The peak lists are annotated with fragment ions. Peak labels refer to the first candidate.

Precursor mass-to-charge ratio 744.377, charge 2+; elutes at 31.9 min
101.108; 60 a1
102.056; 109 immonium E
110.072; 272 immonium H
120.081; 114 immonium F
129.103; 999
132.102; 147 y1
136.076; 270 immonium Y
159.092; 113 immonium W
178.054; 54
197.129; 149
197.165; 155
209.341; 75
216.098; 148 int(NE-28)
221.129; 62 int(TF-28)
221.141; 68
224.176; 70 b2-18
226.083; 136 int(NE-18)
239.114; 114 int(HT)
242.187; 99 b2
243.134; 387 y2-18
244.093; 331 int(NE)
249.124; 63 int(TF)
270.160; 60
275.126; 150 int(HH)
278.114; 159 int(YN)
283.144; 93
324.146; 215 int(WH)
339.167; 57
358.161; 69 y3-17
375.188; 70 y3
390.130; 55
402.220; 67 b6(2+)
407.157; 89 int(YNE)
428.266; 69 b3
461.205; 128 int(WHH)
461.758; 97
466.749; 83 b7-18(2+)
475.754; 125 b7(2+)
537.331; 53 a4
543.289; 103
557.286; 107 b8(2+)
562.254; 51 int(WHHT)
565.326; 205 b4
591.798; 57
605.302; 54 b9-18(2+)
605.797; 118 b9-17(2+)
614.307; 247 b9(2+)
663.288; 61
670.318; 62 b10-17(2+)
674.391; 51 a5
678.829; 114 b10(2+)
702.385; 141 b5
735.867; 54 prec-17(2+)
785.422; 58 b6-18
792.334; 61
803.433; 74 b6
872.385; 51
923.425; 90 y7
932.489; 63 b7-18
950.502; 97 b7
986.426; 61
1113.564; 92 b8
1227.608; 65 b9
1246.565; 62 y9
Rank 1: KIWHHTFYNEL
How sure: secure, 99%
PTMs: none
Measured neutral mass: 1486.739 Da
Termini: one end was not made by the enzyme

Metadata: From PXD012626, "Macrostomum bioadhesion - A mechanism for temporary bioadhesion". The sample analysed here came from Macrostomum lignano. Recorded for this sample: strain: DV1; material: tail tissue; extract: deglycosylated. Digested with Lys-N. The peptide ions were fragmented by HCD; the mass spectrometer was Q Exactive.